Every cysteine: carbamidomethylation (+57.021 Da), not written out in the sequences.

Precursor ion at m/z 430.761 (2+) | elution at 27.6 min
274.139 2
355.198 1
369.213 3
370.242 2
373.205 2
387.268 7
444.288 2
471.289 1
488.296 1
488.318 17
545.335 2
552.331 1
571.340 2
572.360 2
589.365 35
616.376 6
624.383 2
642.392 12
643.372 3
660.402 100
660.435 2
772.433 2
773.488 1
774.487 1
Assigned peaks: 387.268 -> y3, 488.318 -> y4, 589.365 -> y5, 660.402 -> y6, 773.488 -> y7, 373.205 -> b4, 370.242 -> y3-NH3, 471.289 -> y4-NH3, 642.392 -> y6-H2O, 643.372 -> y6-NH3, 355.198 -> b4-H2O, 274.139 -> internal ATT
Likeliest peptide: SLATTLVR (99%)
Calculated mass: 859.5127 Da | Explained intensity: 87% | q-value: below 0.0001 | Source protein: 2,3-bisphosphoglycerate-dependent phosphoglycerate mutase (gpmA, B8GYN6) | Residues: 148-155 | Species: Caulobacter vibrioides | Precursor neutral mass: 859.507 Da | Order not fixed by the main ion series: L6-R8

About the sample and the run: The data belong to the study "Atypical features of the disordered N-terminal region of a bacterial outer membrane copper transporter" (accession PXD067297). Taxon: Caulobacter vibrioides NA1000. Sample conditions: strain: NA1000; medium: PYE. Proteins were digested with trypsin. Instrument of acquisition: timsTOF Pro.